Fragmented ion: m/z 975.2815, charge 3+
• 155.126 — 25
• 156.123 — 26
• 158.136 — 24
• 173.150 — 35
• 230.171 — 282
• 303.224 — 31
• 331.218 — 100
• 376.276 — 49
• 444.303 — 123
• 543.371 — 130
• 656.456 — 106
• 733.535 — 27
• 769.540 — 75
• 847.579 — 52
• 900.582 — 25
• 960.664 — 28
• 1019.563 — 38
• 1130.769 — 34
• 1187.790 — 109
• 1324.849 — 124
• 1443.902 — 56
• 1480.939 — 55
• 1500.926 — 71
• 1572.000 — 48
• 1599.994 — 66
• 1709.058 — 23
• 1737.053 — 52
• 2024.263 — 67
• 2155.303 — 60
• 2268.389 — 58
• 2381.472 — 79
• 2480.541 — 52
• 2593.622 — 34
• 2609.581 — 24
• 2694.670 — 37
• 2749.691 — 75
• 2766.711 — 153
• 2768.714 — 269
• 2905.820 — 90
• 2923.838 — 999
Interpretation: [+229.1629]-TLVLLMGK[+229.1629]EGVHGGLINK[+229.1629]K[+229.1629] [0.99]
Elemental formula: C122[13C]16H239N29[15N]4O32S; Explained intensity: 79%; Protein's organism: Homo sapiens; Residues the ladder does not order: G7-E9, G14-L15
What each peak is:
• 155.126 — 25 [unknown]
• 156.123 — 26 [unknown]
• 158.136 — 24 [unknown]
• 173.150 — 35 [unknown]
• 230.171 — 282 [intact tag]
• 303.224 — 31 [a1]
• 331.218 — 100 [b1]
• 376.276 — 49 [y1]
• 444.303 — 123 [b2]
• 543.371 — 130 [b3]
• 656.456 — 106 [b4]
• 733.535 — 27 [y2]
• 769.540 — 75 [b5]
• 847.579 — 52 [y3]
• 900.582 — 25 [b6]
• 960.664 — 28 [y4]
• 1019.563 — 38 [unknown]
• 1130.769 — 34 [y6]
• 1187.790 — 109 [y7]
• 1324.849 — 124 [y8]
• 1443.902 — 56 [b9]
• 1480.939 — 55 [y10]
• 1500.926 — 71 [b10]
• 1572.000 — 48 [a11]
• 1599.994 — 66 [b11]
• 1709.058 — 23 [a12]
• 1737.053 — 52 [b12]
• 2024.263 — 67 [y13]
• 2155.303 — 60 [y14]
• 2268.389 — 58 [y15]
• 2381.472 — 79 [y16]
• 2480.541 — 52 [y17]
• 2593.622 — 34 [y18]
• 2609.581 — 24 [unknown]
• 2694.670 — 37 [unknown]
• 2749.691 — 75 [unknown]
• 2766.711 — 153 [unknown]
• 2768.714 — 269 [unknown]
• 2905.820 — 90 [unknown]
• 2923.838 — 999 [prec]

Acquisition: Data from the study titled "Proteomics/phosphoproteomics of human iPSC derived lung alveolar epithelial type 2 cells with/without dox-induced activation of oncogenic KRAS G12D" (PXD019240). Sample source (organism): Homo sapiens. Conditions of this sample: strain: iPSC line with NKX2-1 GFP and SFTPC tdTomato reporters; material: iPSC-derived alveolar epithelial type 2 cells; genotype: doxycycline-inducible KRAS G12D in AAVS1; extract: whole proteome; tmt mix: doxycycline vs vehicle. Digestion: trypsin. Mass spectrometer: Q Exactive HF-X. Processing: isotope clusters collapsed and converted to charge 1; other peaks left as measured.